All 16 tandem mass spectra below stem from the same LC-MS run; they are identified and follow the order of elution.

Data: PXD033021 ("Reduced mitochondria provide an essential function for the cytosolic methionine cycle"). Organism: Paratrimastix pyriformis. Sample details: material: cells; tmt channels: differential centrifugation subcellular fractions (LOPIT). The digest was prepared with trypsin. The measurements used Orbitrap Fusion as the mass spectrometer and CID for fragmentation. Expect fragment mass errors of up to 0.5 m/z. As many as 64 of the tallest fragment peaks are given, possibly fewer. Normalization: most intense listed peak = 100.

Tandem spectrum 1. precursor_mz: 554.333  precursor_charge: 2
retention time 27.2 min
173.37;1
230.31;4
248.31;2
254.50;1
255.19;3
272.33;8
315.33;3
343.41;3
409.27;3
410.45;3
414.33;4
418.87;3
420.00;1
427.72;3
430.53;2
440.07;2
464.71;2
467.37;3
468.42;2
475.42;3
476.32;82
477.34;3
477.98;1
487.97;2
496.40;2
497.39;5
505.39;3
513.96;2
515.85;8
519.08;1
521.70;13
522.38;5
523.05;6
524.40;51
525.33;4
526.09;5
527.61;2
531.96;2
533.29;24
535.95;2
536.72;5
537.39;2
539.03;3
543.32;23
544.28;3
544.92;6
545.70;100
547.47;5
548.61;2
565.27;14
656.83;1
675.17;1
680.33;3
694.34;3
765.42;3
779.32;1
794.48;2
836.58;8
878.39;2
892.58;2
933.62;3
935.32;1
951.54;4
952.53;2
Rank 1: (+229.16)-LAEHRPR (98%)
Intensity explained: 38%
Backbone bonds with an ion: 6 of 6
Taxon: Paratrimastix pyriformis
Precursor neutral mass: 1106.651 Da
Peak annotations:
272.33 → y2
565.27 → y4
694.34 → y5
765.42 → y6
343.41 → b1
414.33 → b2
543.32 → b3
680.33 → b4
836.58 → b5
933.62 → b6
255.19 → y2-NH3
315.33 → a1
545.70 → precursor-H2O 2+
544.28 → b3 isotope

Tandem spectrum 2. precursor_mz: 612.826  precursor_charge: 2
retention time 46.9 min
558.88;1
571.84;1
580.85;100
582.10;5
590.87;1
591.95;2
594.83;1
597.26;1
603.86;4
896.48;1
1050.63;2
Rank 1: (+229.16)-TLM(+15.99)SAATER (90%)
Intensity explained: 4%
Backbone bonds with an ion: 1 of 8
Taxon: Paratrimastix pyriformis
Precursor neutral mass: 1223.637 Da
Peak annotations:
1050.63 → b8
603.86 → precursor-H2O 2+

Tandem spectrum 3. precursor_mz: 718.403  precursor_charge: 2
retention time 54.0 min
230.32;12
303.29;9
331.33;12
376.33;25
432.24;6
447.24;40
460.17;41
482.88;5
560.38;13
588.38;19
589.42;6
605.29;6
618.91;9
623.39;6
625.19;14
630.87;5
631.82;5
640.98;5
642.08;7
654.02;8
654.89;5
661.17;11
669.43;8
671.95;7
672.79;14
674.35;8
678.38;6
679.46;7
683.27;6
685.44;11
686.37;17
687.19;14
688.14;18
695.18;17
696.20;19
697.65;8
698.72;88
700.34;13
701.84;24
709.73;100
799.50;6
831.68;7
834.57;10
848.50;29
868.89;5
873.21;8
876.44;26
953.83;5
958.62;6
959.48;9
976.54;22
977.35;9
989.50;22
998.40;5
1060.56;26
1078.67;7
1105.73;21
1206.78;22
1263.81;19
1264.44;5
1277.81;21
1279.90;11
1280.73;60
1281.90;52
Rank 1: (+229.16)-TEQQC(+57.02)IAK(+229.16) (99%)
Intensity explained: 41%
Backbone bonds with an ion: 6 of 7
Taxon: Paratrimastix pyriformis
Precursor neutral mass: 1434.791 Da
Peak annotations:
376.33 → y1
447.24 → y2
848.50 → y5
976.54 → y6
1105.73 → y7
331.33 → b1
460.17 → b2
588.38 → b3
876.44 → b5
989.50 → b6
1060.56 → b7
958.62 → y6-H2O
959.48 → y6-NH3
303.29 → a1
432.24 → a2
560.38 → y3 or a3
709.73 → precursor-H2O 2+
589.42 → b3 isotope
977.35 → y6 isotope

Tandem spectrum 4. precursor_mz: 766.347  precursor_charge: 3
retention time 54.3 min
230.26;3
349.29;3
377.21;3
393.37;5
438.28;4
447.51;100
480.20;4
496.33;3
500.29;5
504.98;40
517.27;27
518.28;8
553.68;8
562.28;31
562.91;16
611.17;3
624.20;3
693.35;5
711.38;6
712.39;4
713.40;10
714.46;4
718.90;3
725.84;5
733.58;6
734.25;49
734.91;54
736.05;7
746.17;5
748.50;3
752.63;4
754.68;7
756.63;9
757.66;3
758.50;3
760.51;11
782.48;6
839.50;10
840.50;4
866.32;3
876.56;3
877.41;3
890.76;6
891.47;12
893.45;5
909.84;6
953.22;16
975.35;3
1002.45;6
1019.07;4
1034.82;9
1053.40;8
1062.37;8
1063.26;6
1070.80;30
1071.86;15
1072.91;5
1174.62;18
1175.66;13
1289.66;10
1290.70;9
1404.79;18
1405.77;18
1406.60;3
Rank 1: (+229.16)-YSSGSAGYGDDDYGRPASSR (99%)
Intensity explained: 56%
Backbone bonds with an ion: 11 of 19
Taxon: Paratrimastix pyriformis
Precursor neutral mass: 2296.019 Da
Peak annotations:
349.29 → y3
517.27 → y5
893.45 → y8
447.51 → y8 2+
504.98 → y9 2+
562.28 → y10 2+
758.50 → y14 2+
953.22 → y19 2+
393.37 → b1
711.38 → b5
782.48 → b6
839.50 → b7
1002.45 → b8
1174.62 → b10
1289.66 → b11
1404.79 → b12
1062.37 → b19 2+
713.40 → y7-NH3
876.56 → y8-NH3
1053.40 → b19-H2O 2+ or b19-NH3 2+
760.51 → precursor-H2O 3+
518.28 → y5 isotope
714.46 → y7-NH3 isotope
840.50 → b7 isotope
1175.66 → b10 isotope
1290.70 → b11 isotope
1405.77 → b12 isotope

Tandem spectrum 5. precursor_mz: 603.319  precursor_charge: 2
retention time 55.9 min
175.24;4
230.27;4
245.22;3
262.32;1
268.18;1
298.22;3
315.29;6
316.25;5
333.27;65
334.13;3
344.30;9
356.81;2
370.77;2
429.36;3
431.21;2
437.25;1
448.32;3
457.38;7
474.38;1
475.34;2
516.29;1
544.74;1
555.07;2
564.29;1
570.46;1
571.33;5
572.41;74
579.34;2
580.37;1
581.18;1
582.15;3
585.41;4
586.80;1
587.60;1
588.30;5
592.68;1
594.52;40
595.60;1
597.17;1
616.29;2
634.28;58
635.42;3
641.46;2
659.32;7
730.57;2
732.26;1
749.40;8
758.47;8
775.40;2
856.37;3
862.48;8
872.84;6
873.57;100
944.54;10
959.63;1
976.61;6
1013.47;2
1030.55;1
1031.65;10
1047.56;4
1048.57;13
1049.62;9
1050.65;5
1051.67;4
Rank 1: (+229.16)-NLDSVDASR (99%)
Intensity explained: 78%
Backbone bonds with an ion: 8 of 8
Taxon: Paratrimastix pyriformis
Precursor neutral mass: 1204.623 Da
Peak annotations:
175.24 → y1
333.27 → y3
448.32 → y4
634.28 → y6
749.40 → y7
862.48 → y8
344.30 → b1
457.38 → b2
572.41 → b3
659.32 → b4
758.47 → b5
873.57 → b6
944.54 → b7
1031.65 → b8
245.22 → y2-NH3
315.29 → y3-H2O
616.29 → y6-H2O
429.36 → a2
594.52 → precursor-H2O 2+
635.42 → y6 isotope

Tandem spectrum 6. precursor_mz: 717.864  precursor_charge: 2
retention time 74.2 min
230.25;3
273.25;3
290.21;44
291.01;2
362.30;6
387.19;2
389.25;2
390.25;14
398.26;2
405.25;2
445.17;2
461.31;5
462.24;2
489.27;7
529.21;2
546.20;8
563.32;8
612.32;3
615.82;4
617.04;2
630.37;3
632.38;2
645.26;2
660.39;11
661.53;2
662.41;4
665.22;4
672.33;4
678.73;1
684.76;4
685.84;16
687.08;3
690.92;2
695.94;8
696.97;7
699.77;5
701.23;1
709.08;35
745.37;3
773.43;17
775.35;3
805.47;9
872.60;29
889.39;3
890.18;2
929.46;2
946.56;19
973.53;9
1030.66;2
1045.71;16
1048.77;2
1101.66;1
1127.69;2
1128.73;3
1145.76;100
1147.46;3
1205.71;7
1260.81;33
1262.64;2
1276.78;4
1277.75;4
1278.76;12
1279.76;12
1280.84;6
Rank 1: (+229.16)-C(+57.02)VGNLVTGDDR (99%)
Intensity explained: 70%
Backbone bonds with an ion: 10 of 10
Precursor neutral mass: 1433.713 Da
Peak annotations:
290.21 → y2
405.25 → y3
563.32 → y5
662.41 → y6
775.35 → y7
889.39 → y8
946.56 → y9
1045.71 → y10
390.25 → b1
489.27 → b2
660.39 → b4
773.43 → b5
872.60 → b6
973.53 → b7
1030.66 → b8
1145.76 → b9
1260.81 → b10
1128.73 → b9-NH3
362.30 → a1
461.31 → a2
546.20 → b3 or y5-NH3
709.08 → precursor-H2O 2+
661.53 → b4 isotope

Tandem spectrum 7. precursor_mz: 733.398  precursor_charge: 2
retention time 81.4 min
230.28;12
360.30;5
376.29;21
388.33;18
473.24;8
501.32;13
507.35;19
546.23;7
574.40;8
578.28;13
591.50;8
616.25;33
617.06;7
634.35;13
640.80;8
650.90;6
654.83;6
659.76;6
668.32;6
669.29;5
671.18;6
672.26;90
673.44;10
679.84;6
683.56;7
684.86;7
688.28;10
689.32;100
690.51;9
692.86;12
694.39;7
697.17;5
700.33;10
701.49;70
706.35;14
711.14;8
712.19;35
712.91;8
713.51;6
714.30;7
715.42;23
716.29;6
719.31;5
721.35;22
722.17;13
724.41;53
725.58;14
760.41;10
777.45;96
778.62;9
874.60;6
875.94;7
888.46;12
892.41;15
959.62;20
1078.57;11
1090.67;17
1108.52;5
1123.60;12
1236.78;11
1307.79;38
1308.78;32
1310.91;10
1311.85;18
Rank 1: (+229.16)-GTWDAQAMK(+229.16) (99%)
Intensity explained: 42%
Backbone bonds with an ion: 7 of 8
Taxon: Paratrimastix pyriformis
Precursor neutral mass: 1464.781 Da
Peak annotations:
376.29 → y1
507.35 → y2
578.28 → y3
706.35 → y4
777.45 → y5
892.41 → y6
1078.57 → y7
388.33 → b2
574.40 → b3
689.32 → b4
760.41 → b5
888.46 → b6
959.62 → b7
1090.67 → b8
874.60 → y6-H2O
671.18 → b4-H2O
360.30 → a2
546.23 → a3
724.41 → precursor-H2O 2+
690.51 → b4 isotope
778.62 → y5 isotope

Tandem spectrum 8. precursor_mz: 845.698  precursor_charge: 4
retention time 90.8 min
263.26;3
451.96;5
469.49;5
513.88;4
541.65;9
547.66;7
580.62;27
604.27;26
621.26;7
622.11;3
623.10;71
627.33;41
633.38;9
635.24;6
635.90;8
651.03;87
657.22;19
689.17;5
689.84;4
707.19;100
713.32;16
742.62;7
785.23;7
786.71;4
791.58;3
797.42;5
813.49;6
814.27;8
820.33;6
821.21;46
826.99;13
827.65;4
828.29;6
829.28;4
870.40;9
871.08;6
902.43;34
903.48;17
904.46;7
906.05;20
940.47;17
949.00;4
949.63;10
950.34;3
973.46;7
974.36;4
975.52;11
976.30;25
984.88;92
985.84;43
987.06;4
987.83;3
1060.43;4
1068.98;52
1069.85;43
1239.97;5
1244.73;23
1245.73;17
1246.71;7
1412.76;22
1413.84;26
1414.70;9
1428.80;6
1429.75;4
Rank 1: (+229.16)-ALQLQTAASRPTTAVASAPAPSSAPSADEVER (90%)
Intensity explained: 45%
Backbone bonds with an ion: 8 of 31
Taxon: Paratrimastix pyriformis
Precursor neutral mass: 3378.763 Da
Peak annotations:
902.43 → y8
451.96 → y8 2+
973.46 → y9
1244.73 → y12
623.10 → y12 2+
1412.76 → y14
707.19 → y14 2+
742.62 → y15 2+
871.08 → y18 2+
785.23 → b13 2+
870.40 → b15 2+
984.88 → b18 2+
1068.98 → b20 2+
975.52 → b18-H2O 2+
940.47 → b17-H2O 2+ or b17-NH3 2+
903.48 → y8 isotope
974.36 → y9 isotope
1245.73 → y12 isotope

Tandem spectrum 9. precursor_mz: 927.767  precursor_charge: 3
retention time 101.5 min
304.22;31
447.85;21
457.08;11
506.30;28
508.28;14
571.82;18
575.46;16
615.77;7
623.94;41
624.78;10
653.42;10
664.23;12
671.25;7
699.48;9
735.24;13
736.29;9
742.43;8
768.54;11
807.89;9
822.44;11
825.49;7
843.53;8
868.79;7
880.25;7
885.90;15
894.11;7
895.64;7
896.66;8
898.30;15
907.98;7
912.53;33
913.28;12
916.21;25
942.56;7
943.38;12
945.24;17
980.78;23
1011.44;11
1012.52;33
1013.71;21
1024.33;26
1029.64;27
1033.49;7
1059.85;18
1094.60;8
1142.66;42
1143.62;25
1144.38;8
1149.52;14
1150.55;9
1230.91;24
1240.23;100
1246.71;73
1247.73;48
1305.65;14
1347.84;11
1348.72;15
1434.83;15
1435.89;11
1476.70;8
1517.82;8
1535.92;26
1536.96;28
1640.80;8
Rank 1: (+229.16)-YDYATSVLYETPHNYASGTDER (99%)
Intensity explained: 58%
Backbone bonds with an ion: 14 of 21
Taxon: Paratrimastix pyriformis
Precursor neutral mass: 2780.279 Da
Peak annotations:
304.22 → y2
664.23 → y6
1012.52 → y9
1149.52 → y10
575.46 → y10 2+
1246.71 → y11
623.94 → y11 2+
1476.70 → y13
508.28 → b2
742.43 → b4
843.53 → b5
1029.64 → b7
1142.66 → b8
1305.65 → b9
1434.83 → b10
1535.92 → b11
768.54 → b11 2+
885.90 → b13 2+
942.56 → b14 2+
1024.33 → b15 2+
1059.85 → b16 2+
653.42 → b3-H2O
825.49 → b5-H2O
912.53 → b6-H2O
1517.82 → b11-H2O
807.89 → b12-H2O 2+
1013.71 → y9 isotope
1143.62 → b8 isotope
1150.55 → y10 isotope
1247.73 → y11 isotope
1435.89 → b10 isotope
1536.96 → b11 isotope

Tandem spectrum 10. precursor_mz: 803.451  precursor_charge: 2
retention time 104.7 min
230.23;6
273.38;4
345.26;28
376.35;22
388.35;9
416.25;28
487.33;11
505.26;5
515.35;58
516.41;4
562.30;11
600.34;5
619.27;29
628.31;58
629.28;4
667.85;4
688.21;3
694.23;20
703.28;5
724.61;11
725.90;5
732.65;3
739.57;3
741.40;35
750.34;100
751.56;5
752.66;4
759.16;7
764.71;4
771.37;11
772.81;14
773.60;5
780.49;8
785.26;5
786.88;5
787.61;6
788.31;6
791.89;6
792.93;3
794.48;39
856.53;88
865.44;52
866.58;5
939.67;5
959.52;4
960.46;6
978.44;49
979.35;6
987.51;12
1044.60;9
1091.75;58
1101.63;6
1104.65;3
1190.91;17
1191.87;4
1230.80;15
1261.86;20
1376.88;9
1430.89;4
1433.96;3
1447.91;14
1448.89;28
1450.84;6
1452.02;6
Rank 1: (+229.16)-DAVIIDMGGEK(+229.16) (99%)
Intensity explained: 78%
Backbone bonds with an ion: 10 of 10
Taxon: Paratrimastix pyriformis
Precursor neutral mass: 1604.887 Da
Peak annotations:
376.35 → y1
505.26 → y2
562.30 → y3
619.27 → y4
750.34 → y5
865.44 → y6
978.44 → y7
1091.75 → y8
1190.91 → y9
1261.86 → y10
345.26 → b1
416.25 → b2
515.35 → b3
628.31 → b4
741.40 → b5
856.53 → b6
987.51 → b7
1044.60 → b8
1101.63 → b9
1230.80 → b10
960.46 → y7-H2O
388.35 → a2
600.34 → a4
959.52 → a7
487.33 → a3 or y2-H2O
794.48 → precursor-H2O 2+
516.41 → b3 isotope
629.28 → b4 isotope
866.58 → y6 isotope
979.35 → y7 isotope
1191.87 → y9 isotope

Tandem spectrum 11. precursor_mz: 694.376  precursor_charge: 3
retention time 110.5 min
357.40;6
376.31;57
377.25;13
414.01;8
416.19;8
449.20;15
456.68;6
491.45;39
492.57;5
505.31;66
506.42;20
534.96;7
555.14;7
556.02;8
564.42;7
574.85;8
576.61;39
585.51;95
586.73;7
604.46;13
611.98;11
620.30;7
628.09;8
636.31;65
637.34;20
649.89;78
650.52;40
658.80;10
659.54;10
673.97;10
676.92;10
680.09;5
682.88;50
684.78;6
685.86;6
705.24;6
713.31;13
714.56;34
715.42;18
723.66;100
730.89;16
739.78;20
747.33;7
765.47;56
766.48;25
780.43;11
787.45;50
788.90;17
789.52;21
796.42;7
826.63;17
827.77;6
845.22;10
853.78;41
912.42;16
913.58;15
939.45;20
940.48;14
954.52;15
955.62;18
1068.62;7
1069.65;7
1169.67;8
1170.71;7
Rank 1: (+229.16)-QLNQLQNTFEMEK(+229.16) (99%)
Intensity explained: 63%
Backbone bonds with an ion: 9 of 12
Taxon: Paratrimastix pyriformis
Precursor neutral mass: 2080.106 Da
Peak annotations:
376.31 → y1
505.31 → y2
636.31 → y3
765.47 → y4
912.42 → y5
456.68 → y5 2+
564.42 → y7 2+
684.78 → y9 2+
713.31 → b4
826.63 → b5
954.52 → b6
1068.62 → b7
534.96 → b7 2+
1169.67 → b8
658.80 → b9 2+
723.66 → b10 2+
788.90 → b11 2+
853.78 → b12 2+
747.33 → y4-H2O
576.61 → b8-H2O 2+
649.89 → b9-H2O 2+
714.56 → b10-H2O 2+
585.51 → b8 2+ or b3
377.25 → y1 isotope
506.42 → y2 isotope
637.34 → y3 isotope
766.48 → y4 isotope
827.77 → b5 isotope
1170.71 → b8 isotope

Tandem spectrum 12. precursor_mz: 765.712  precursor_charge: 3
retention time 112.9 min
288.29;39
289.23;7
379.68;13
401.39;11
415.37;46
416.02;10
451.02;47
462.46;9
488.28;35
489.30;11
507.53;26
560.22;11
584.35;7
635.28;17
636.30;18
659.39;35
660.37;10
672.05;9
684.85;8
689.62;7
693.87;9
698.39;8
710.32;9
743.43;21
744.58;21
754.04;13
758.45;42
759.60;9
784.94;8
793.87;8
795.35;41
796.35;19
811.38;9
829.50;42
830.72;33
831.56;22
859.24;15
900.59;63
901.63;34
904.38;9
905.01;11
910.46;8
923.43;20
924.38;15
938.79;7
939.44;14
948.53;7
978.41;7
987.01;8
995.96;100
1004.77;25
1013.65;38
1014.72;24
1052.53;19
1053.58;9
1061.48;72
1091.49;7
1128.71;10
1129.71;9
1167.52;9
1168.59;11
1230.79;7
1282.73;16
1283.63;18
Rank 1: (+229.16)-NTDVVAALDDEQC(+57.02)M(+15.99)SIIR (99%)
Intensity explained: 57%
Backbone bonds with an ion: 15 of 17
Taxon: Paratrimastix pyriformis
Precursor neutral mass: 2294.114 Da
Peak annotations:
288.29 → y2
401.39 → y3
488.28 → y4
635.28 → y5
795.35 → y6
923.43 → y7
462.46 → y7 2+
1052.53 → y8
1167.52 → y9
584.35 → y9 2+
698.39 → y11 2+
560.22 → b3
659.39 → b4
758.45 → b5
829.50 → b6
900.59 → b7
451.02 → b7 2+
1013.65 → b8
1128.71 → b9
904.38 → b14 2+
1004.77 → b16 2+
1061.48 → b17 2+
489.30 → y4 isotope
660.37 → b4 isotope
759.60 → b5 isotope
796.35 → y6 isotope
901.63 → b7 isotope
1014.72 → b8 isotope
1053.58 → y8 isotope

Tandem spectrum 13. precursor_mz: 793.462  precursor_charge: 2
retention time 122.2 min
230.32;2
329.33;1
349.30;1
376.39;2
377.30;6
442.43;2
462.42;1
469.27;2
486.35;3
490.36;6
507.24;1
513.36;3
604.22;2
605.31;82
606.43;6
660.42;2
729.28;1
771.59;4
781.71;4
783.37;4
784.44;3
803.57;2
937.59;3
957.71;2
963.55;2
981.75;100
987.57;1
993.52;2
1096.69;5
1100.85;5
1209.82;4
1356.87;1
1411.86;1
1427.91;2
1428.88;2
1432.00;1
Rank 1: (+229.16)-FLDPTPSIPITR (99%)
Intensity explained: 83%
Backbone bonds with an ion: 7 of 11
Taxon: Paratrimastix pyriformis
Precursor neutral mass: 1584.909 Da
Peak annotations:
486.35 → y4
783.37 → y7
981.75 → y9
1096.69 → y10
1209.82 → y11
377.30 → b1
490.36 → b2
605.31 → b3
987.57 → b7
1100.85 → b8
1411.86 → b11
462.42 → a2
606.43 → b3 isotope

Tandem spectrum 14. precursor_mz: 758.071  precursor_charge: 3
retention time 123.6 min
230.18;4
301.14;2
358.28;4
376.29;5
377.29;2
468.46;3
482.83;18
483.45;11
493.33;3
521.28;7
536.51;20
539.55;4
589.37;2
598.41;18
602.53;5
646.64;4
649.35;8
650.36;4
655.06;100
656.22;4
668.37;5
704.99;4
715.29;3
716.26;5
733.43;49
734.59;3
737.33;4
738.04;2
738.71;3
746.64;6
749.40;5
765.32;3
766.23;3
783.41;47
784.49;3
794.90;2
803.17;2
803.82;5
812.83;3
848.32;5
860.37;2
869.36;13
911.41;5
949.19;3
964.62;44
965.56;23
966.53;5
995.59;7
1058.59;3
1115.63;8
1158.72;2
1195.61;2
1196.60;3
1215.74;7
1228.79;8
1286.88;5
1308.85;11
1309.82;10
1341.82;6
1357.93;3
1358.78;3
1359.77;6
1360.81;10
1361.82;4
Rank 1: (+229.16)-QMIYSTQNLPSMLC(+57.02)K(+229.16) (99%)
Intensity explained: 49%
Backbone bonds with an ion: 6 of 14
Taxon: Paratrimastix pyriformis
Precursor neutral mass: 2271.191 Da
Peak annotations:
376.29 → y1
536.51 → y2
649.35 → y3
964.62 → y6
482.83 → y6 2+
539.55 → y7 2+
602.53 → b3
1195.61 → b8
598.41 → b8 2+
1308.85 → b9
655.06 → b9 2+
869.36 → b13 2+
650.36 → y3 isotope
965.56 → y6 isotope
1309.82 → b9 isotope

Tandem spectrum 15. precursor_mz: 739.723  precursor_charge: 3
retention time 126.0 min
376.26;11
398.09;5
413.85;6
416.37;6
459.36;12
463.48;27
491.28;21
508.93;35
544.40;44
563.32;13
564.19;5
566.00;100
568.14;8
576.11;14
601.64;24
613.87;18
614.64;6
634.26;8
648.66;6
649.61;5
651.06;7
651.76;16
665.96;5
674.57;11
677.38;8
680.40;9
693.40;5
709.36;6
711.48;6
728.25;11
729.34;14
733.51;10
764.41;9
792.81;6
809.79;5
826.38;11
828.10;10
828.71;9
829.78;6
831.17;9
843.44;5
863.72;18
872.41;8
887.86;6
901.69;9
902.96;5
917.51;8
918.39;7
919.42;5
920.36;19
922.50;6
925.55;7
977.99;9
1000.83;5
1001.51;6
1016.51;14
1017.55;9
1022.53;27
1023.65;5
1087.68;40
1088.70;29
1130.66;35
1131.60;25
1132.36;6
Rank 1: (+229.16)-VADELC(+57.02)VAPGGGEVAFQIR (90%)
Intensity explained: 46%
Backbone bonds with an ion: 7 of 18
Taxon: Paratrimastix pyriformis
Precursor neutral mass: 2216.147 Da
Peak annotations:
416.37 → y3
563.32 → y4
634.26 → y5
733.51 → y6
1130.66 → y11
566.00 → y11 2+
601.64 → y12 2+
651.06 → y13 2+
917.51 → b6
1016.51 → b7
1087.68 → b8
544.40 → b8 2+
828.10 → b15 2+
901.69 → b16 2+
564.19 → y4 isotope
1017.55 → b7 isotope
1088.70 → b8 isotope
1131.60 → y11 isotope

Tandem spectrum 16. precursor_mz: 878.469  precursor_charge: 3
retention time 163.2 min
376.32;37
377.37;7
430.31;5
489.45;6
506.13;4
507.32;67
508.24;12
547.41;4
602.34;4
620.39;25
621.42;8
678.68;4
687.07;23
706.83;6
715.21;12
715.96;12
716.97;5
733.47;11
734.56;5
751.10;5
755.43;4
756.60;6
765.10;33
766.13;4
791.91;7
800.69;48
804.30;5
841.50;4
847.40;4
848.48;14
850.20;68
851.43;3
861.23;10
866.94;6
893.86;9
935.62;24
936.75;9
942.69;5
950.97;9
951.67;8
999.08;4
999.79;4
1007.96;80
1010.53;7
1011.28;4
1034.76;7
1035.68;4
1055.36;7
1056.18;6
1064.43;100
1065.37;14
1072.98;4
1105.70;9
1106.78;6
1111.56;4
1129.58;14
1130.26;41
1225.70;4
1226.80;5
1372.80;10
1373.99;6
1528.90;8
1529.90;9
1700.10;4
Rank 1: (+229.16)-SISSQDYTNFGVAVSDLLMK(+229.16) (99%)
Intensity explained: 78%
Backbone bonds with an ion: 16 of 19
Taxon: Paratrimastix pyriformis
Precursor neutral mass: 2632.385 Da
Peak annotations:
376.32 → y1
507.32 → y2
620.39 → y3
733.47 → y4
848.48 → y5
935.62 → y6
1034.76 → y7
1105.70 → y8
951.67 → y15 2+
430.31 → b2
847.40 → b6
1010.53 → b7
1111.56 → b8
1225.70 → b9
1372.80 → b10
687.07 → b10 2+
715.21 → b11 2+
1528.90 → b12
765.10 → b12 2+
800.69 → b13 2+
850.20 → b14 2+
950.97 → b16 2+
1007.96 → b17 2+
1064.43 → b18 2+
1129.58 → b19 2+
893.86 → b15 2+ or y14 2+
377.37 → y1 isotope
508.24 → y2 isotope
621.42 → y3 isotope
734.56 → y4 isotope
936.75 → y6 isotope
1035.68 → y7 isotope
1106.78 → y8 isotope
1373.99 → b10 isotope
1529.90 → b12 isotope